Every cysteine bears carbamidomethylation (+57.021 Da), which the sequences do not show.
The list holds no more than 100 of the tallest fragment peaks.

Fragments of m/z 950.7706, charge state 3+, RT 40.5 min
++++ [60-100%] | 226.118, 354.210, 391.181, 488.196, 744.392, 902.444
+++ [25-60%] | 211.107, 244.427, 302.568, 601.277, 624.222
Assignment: TDAAEISESPSTAEGSSGSALGTPQKPTSS (60%)
Precursor neutral mass: 2849.290 Da
Peak identities:
internal PQ: 226.118
internal PQK: 354.210
y4: 391.181
b5: 488.196
b6: 601.277
y7: 744.392
y9: 902.444

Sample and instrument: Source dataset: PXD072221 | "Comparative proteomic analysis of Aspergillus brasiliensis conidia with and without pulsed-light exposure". Sample: Aspergillus brasiliensis CBS 101740. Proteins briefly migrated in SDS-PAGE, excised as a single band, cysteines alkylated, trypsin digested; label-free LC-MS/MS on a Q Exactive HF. Sample conditions: strain: CBS 101740; material: conidia; treatment: untreated control; dose: 0 J/cm2. The sample was digested using trypsin. MS instrument: Q Exactive HF.